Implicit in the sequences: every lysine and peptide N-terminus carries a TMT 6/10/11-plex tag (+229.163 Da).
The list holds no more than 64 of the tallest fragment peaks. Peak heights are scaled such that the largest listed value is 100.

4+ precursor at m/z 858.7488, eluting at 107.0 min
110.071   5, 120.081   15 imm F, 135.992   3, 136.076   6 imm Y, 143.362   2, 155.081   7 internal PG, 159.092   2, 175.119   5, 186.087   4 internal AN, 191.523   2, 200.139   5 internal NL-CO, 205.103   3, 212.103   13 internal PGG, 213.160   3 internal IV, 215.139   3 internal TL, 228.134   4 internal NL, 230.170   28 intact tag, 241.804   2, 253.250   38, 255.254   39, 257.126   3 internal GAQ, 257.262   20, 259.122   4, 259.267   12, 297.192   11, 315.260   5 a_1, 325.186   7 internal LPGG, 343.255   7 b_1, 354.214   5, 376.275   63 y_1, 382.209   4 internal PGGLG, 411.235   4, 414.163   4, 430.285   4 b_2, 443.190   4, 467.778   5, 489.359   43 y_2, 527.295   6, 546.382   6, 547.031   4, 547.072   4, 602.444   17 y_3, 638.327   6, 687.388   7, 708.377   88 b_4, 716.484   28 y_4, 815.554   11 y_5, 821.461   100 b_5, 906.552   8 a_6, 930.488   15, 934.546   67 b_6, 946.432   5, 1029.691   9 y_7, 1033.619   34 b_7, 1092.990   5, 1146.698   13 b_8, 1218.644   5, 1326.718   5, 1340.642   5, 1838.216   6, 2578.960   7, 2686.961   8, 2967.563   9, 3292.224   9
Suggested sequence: LSYDLIVLPGGLGGAQAFANSETLVNLLK (90%)
Modifications: only the fixed ones
Formula: C152[13C]8H261N35[15N]2O45
Theoretical neutral mass: 3430.9481 Da
Error: +5.2 ppm
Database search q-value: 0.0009
Protein: Protein DJ-1 B (KIW84_056706, A0A9D4X3Y5)
Species: Pisum sativum

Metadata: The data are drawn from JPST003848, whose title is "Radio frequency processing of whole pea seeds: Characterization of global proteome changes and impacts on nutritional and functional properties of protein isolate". Source organism: Lathyrus oleraceus subsp. oleraceus. Digested with trypsin. MS instrument: Q Exactive.